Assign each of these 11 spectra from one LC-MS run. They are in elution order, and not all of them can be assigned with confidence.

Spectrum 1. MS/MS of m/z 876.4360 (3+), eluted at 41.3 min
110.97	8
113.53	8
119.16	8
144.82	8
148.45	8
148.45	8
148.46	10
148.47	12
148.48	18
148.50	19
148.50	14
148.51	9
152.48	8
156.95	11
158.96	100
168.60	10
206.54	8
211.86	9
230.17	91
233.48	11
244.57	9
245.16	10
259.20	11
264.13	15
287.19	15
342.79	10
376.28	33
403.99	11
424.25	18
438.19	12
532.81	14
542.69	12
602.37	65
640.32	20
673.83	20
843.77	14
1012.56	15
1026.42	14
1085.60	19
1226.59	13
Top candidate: (tmt)-GHTDTEGRPPS(ph)PPPTSTPEK(tmt) selected as M+1 75%; else (tmt)-GHTDT(ph)EGRPPSPPPTSTPEK(tmt) selected as M+1 10%
The fragments leave the site open.
Explained peaks (first sequence):
whole tag	230.17
y3	602.37
y1	376.28
b4	640.32
b11-H3PO4^2	673.83
y8	1085.60
b2	424.25
b1	287.19
a1	259.20

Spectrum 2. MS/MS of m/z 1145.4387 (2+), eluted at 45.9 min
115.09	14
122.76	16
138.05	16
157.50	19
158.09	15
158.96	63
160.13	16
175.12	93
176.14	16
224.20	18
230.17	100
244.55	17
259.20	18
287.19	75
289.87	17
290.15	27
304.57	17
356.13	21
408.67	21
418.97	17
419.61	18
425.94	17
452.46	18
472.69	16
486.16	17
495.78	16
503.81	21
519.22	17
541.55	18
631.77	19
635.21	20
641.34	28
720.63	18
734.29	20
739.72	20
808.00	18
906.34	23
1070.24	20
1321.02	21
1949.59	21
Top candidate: (tmt)-GPTSS(ph)PC(cam)EEEGDEGEEDR selected as M+1 60%; else (tmt)-GPTS(ph)SPC(cam)EEEGDEGEEDR selected as M+1 25%; else (tmt)-GPT(ph)SSPC(cam)EEEGDEGEEDR selected as M+1 5%
The fragments leave the site open.
Explained peaks (first sequence):
whole tag	230.17
y1	175.12
b1	287.19
b5-H3PO4	641.34
y2	290.15
y8	906.34
y6	734.29
a1	259.20
y1-NH3	158.09

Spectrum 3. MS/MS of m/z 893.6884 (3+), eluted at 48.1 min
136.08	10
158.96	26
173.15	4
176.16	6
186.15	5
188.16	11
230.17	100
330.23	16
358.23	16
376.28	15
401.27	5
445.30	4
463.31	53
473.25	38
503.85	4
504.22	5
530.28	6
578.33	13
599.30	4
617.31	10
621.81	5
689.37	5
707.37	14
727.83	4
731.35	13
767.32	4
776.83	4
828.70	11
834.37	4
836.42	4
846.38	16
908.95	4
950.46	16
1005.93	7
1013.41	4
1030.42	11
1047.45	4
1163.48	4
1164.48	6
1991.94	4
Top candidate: (tmt)-QN(deam)GSNDSDRY(ph)S(ph)DNEEDSK(tmt) 90%
Modified residues: a TMT 6/10/11-plex tag on the N-terminus, deamidation on N2, phosphorylation on Y10, phosphorylation on S11 and a TMT 6/10/11-plex tag on K18 | Share of listed intensity explained: 74% | Cleavages seen: 12 of 17
Explained peaks:
whole tag	230.17
y2	463.31
b2	473.25
b1	358.23
b6	846.38
a1	330.23
y6	950.46
y1	376.28
y4	707.37
y3	578.33
b5	731.35
b8-H2O	1030.42
immonium Y	136.08
b4	617.31
b3	530.28
y4-H2O	689.37
y5	836.42
b4-H2O	599.30
y2-H2O	445.30
y10-H3PO4^2	767.32

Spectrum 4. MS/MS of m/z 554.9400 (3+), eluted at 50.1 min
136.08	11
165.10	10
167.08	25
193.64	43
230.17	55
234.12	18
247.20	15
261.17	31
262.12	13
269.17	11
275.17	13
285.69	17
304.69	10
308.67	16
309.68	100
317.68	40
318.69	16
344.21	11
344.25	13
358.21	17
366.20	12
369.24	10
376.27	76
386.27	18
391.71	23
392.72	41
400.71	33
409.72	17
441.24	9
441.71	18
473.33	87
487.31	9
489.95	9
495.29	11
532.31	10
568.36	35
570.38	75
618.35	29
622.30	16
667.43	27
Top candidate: (tmt)-RYNY(ph)TT(ph)PK(tmt) selected as M+2 20%; else (tmt)-RYNYT(ph)T(ph)PK(tmt) selected as M+2 5%; else anything else 75%
The fragments leave the site open.
Explained peaks (first sequence):
y2	473.33
y1	376.27
whole tag	230.17
b1^2	193.64
b1	386.27
b2^2	275.17
immonium Y	136.08
b2-NH3	532.31

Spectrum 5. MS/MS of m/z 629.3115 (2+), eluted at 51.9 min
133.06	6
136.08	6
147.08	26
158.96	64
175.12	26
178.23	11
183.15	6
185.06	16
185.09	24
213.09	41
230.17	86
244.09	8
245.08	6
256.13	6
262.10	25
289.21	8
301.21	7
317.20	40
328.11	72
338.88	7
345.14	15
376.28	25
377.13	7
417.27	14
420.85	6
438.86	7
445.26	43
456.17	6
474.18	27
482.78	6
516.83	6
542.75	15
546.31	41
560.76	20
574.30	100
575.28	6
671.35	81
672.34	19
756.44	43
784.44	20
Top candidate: (tmt)-SQEPIPDDQ 99%
Modified residues: a TMT 6/10/11-plex tag on the N-terminus | Share of listed intensity explained: 72% | Cleavages seen: 8 of 8
Explained peaks:
b3	574.30
whole tag	230.17
b4	671.35
internal PDD	328.11
a5	756.44
b2	445.26
a3	546.31
internal PD	213.09
b1	317.20
y4	474.18
y1	147.08
y2	262.10
internal PD-CO	185.09
b5	784.44
a2	417.27
y2-H2O	244.09
a1	289.21
y3	377.13
y4-H2O	456.17
y2-NH3	245.08

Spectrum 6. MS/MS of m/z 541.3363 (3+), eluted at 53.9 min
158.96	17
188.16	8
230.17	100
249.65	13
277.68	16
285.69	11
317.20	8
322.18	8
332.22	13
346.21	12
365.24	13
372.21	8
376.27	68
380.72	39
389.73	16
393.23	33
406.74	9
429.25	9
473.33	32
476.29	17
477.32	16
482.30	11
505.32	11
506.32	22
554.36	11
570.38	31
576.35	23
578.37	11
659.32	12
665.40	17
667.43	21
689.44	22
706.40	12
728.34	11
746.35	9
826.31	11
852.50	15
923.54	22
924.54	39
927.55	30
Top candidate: (tmt)-RRVSHSPPPK(tmt) selected as M+3 65%; else anything else 35%
Explained peaks:
whole tag	230.17
y1	376.27
y2	473.33
y3	570.38
y4	667.43
y3^2	285.69

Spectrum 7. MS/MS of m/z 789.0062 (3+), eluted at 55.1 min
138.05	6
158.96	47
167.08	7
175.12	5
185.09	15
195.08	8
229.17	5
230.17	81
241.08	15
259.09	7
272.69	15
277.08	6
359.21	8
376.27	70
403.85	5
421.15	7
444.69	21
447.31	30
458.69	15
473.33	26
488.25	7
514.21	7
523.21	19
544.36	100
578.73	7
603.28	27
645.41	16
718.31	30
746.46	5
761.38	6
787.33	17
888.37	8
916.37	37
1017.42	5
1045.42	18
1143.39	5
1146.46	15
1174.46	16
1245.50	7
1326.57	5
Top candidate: (tmt)-EGS(ph)RPARGGEGEGEGPDGGER 55%; else anything else 45%
Explained peaks:
whole tag	230.17
b1	359.21
y13	1245.50
y1	175.12

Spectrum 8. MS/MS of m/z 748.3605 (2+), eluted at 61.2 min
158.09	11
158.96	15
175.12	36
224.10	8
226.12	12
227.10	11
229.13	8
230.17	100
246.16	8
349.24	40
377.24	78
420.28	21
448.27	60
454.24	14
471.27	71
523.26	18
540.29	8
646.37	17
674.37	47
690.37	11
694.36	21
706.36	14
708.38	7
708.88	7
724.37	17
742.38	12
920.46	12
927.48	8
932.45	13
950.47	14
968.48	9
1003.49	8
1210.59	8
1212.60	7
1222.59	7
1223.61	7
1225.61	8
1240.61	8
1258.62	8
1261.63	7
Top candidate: (tmt)-FAPEPSS(ph)PGAAR 95%
Modified residues: a TMT 6/10/11-plex tag on the N-terminus and phosphorylation on S7 | Share of listed intensity explained: 73% | Cleavages seen: 6 of 11
Explained peaks:
whole tag	230.17
b1	377.24
y5	471.27
b2	448.27
b4	674.37
a1	349.24
y1	175.12
a2	420.28
y8-H3PO4	724.37
a4	646.37
y5-NH3	454.24
y10-H3PO4	950.47
internal PGA	226.12
y1-NH3	158.09
internal PE	227.10
y6-H3PO4	540.29
b7-H3PO4	927.48
y2-NH3	229.13
y2	246.16

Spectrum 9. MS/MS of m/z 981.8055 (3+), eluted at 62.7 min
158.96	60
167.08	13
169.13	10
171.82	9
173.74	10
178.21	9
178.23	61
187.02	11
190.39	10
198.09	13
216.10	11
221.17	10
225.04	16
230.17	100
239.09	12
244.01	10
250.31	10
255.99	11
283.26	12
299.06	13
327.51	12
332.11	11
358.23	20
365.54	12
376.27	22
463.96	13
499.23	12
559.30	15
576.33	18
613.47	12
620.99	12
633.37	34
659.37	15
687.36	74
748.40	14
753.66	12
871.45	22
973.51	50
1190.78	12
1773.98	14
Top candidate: (tmt)-QGGSQPSSFS(ph)PGQSQVTPQDQEK(tmt) selected as M+1 50%; else (tmt)-QGGSQPSS(ph)FSPGQSQVTPQDQEK(tmt) selected as M+1 20%; else (tmt)-QGGSQPSSFSPGQSQVT(ph)PQDQEK(tmt) selected as M+1 15%; else anything else 15%
The fragments leave the site open.
Explained peaks (first sequence):
whole tag	230.17
b5	687.36
y6	973.51
y3	633.37
y1	376.27
b7	871.45
b1	358.23
b4	559.30
a5	659.37
y4	748.40

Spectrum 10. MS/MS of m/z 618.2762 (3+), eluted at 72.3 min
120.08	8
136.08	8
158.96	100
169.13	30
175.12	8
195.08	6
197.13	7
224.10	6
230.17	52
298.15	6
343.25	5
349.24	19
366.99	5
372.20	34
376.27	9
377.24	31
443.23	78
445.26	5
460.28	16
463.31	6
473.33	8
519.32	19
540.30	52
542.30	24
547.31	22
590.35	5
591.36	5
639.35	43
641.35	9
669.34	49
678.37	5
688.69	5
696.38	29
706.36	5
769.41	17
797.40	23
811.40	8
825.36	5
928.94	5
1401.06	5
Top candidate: (tmt)-FYEQM(ox)N(deam)GPVAGAS(ph)R 90%
Modified residues: a TMT 6/10/11-plex tag on the N-terminus, oxidation on M5, deamidation on N6 and phosphorylation on S13 | Share of listed intensity explained: 68% | Cleavages seen: 5 of 13
Explained peaks:
y5-H3PO4	443.23
b2	540.30
whole tag	230.17
b3	669.34
y7-H3PO4	639.35
y4-H3PO4	372.20
b1	377.24
internal PV-CO	169.13
y8-H3PO4	696.38
y6-H3PO4	542.30
b4	797.40
a1	349.24
a4	769.41
a3	641.35
y1	175.12
immonium F	120.08
y9-H3PO4	811.40
immonium Y	136.08
internal PV	197.13

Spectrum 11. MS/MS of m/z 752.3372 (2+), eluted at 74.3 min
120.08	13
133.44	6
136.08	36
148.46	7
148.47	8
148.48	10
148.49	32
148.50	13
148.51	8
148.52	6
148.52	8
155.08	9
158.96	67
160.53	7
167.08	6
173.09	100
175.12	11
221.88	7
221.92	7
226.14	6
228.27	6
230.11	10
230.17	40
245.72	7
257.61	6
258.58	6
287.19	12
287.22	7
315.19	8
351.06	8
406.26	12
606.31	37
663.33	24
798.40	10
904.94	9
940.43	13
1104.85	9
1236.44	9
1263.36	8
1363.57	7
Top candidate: (tmt)-GFGDGYNGYGGGPG 90%
Modified residues: a TMT 6/10/11-plex tag on the N-terminus | Share of listed intensity explained: 50% | Cleavages seen: 6 of 13
Explained peaks:
y2	173.09
whole tag	230.17
b4	606.31
immonium Y	136.08
b5	663.33
immonium F	120.08
b7	940.43
b1	287.19
a2	406.26
y3	230.11
y2-H2O	155.08

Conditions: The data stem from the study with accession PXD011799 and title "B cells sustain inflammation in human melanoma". Sample: Homo sapiens. The sample: material: EBV-immortalized B cells (peripheral blood and tumor-associated); extract: TiO2 phosphopeptide enrichment; fraction: 9. Digestion protease: trypsin. Peptides were fragmented with HCD and the spectra were recorded on Orbitrap Fusion Lumos.